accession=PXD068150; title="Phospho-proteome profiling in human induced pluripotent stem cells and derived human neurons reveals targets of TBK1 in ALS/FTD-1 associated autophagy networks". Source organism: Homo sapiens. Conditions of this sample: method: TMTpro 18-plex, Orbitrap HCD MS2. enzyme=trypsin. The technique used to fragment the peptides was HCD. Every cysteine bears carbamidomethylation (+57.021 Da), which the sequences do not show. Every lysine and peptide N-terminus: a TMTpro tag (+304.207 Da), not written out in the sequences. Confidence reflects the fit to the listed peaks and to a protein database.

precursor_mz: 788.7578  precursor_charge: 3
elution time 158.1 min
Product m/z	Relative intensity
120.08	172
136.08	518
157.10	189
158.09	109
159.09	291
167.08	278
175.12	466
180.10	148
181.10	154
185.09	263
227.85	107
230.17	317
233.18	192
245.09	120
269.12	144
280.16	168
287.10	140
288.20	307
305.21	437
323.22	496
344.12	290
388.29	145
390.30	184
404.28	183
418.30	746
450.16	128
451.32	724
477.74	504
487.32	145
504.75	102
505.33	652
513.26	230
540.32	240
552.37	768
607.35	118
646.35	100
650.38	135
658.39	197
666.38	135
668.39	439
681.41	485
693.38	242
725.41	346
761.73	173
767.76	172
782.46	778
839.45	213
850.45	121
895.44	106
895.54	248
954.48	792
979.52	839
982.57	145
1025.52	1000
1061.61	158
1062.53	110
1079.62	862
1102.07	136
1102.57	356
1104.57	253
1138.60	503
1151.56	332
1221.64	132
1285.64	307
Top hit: ISYGNDALM(ox)PSLTETK
ID confidence: 0.99
Not ruled out: none
Calculated mass: 2363.2540 Da | Error: -1.0 ppm | Share of listed intensity explained: 60% | Bonds covered: 15 of 15 | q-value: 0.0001 | From protein: Amyloid-beta precursor protein (APP, P05067) | Measured neutral mass: 2363.252 Da | Stretches of unproven order: none
Matched peaks:
mz,ion
1025.52,b7
1079.62,y7
954.48,b6
782.46,y4
552.37,y2
418.30,b1
451.32,y1
505.33,b2
136.08,immonium Y
1138.60,b8
681.41,y3
668.39,b3
305.21,tag ion
725.41,b4
1285.64,b9
167.08,internal-PS-H2O
185.09,internal-PS
895.54,y5
540.32,y7^2
839.45,b5
157.10,internal-PS-CO
390.30,a1
1061.61,y7-H2O
487.32,b2-H2O
982.57,y6
287.10,internal-GND
650.38,b3-H2O
1221.64,b9-CH4SO
450.16,internal-YGND
245.09,internal-M(ox)P